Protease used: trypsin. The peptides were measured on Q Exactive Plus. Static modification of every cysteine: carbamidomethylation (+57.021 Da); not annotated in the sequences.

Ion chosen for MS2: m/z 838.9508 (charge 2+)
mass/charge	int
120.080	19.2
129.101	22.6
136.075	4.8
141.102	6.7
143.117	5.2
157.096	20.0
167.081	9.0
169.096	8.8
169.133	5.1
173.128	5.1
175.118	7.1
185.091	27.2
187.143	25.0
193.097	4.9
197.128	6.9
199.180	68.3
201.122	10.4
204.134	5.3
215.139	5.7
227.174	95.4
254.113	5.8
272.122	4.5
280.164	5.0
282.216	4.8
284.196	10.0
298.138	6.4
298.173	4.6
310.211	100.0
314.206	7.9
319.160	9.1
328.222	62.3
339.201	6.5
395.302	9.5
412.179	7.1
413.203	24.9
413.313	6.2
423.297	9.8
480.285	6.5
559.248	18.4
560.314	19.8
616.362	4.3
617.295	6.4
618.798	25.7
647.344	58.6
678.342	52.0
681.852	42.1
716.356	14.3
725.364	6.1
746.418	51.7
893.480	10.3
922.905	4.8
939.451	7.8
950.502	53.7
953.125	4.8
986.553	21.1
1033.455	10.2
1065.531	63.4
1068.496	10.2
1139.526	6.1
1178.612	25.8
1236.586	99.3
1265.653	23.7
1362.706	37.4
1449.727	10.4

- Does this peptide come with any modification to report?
  No, none to report.

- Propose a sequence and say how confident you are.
  LLTIPAENFPYVDGK (prob. 0.99)

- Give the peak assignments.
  [(204.13, "y2"), (319.16, "y3"), (678.34, "y6"), (939.45, "y8"), (1068.50, "y9"), (1139.53, "y10"), (1236.59, "y11"), (618.80, "y11^2"), (227.17, "b2"), (328.22, "b3"), (129.10, "y1-18"), (310.21, "b3-18"), (423.30, "b4-18"), (199.18, "a2"), (141.10, "PA-28 internal"), (169.10, "PA internal"), (187.14, "LT-28 internal"), (197.13, "LT-18 internal"), (215.14, "LT internal"), (272.12, "VDG internal"), (298.14, "PAE internal"), (412.18, "PAEN internal"), (559.25, "PAENF internal"), (120.08, "Imm-F"), (136.08, "Imm-Y")]
Another precursor seems to contribute: LLSPSLDGFVSSANLR/2 at m/z 838.45, with y1 175.12, b3 314.21, y5 560.31, y6 647.34, y7 746.42, y8 893.48, y9 950.50, y10 1065.53, y11 1178.61, y14 1449.73